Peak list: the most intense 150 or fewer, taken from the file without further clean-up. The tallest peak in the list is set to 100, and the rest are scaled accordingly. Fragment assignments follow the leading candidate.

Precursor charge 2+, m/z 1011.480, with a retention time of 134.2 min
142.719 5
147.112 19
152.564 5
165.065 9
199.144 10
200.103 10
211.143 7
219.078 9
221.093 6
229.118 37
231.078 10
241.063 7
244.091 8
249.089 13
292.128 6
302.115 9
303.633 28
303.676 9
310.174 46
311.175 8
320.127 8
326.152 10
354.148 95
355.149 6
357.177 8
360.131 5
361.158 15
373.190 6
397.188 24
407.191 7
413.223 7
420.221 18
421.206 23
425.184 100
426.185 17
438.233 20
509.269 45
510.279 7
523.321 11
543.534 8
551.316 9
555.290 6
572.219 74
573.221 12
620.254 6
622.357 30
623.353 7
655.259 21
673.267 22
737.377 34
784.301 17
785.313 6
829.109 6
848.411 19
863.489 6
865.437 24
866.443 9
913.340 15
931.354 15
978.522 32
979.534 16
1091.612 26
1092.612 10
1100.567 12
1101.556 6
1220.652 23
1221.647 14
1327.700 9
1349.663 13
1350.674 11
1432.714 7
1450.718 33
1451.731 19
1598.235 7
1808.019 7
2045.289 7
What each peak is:
y1	147.112
internal AQ	200.103
internal PL	211.143
internal AM(ox)	219.078
internal M(ox)T-CO	221.093
internal DL	229.118
internal M(ox)T-H2O	231.078
b2	241.063
internal QD	244.091
internal M(ox)T	249.089
internal QY	292.128
internal AM(ox)T-H2O	302.115
y2	310.174
y2 isotope	311.175
internal AM(ox)T	320.127
a3	326.152
b3	354.148
b3 isotope	355.149
internal LQD	357.177
a4	397.188
y3-H2O	420.221
y3-NH3	421.206
b4	425.184
b4 isotope	426.185
y3	438.233
y4	509.269
b5	572.219
b5 isotope	573.221
y5	622.357
b6-H2O	655.259
b6	673.267
y6	737.377
b7-H2O	784.301
y7-NH3	848.411
y7	865.437
y7 isotope	866.443
b8-H2O	913.340
b8	931.354
y8	978.522
y8 isotope	979.534
y9	1091.612
y9 isotope	1092.612
y10	1220.652
y10 isotope	1221.647
y12-H2O	1432.714
Call: C(pyrocam)PLAM(ox)TEELLQDLAQYK
Estimated confidence: more likely than not, 75%
Runners-up: none

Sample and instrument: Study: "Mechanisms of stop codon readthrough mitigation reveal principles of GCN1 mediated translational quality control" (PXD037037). Organisms in this study: Caenorhabditis elegans and Homo sapiens. The sample was digested using trypsin. The instrument in this experiment was Q Exactive HF; ions were fragmented by HCD.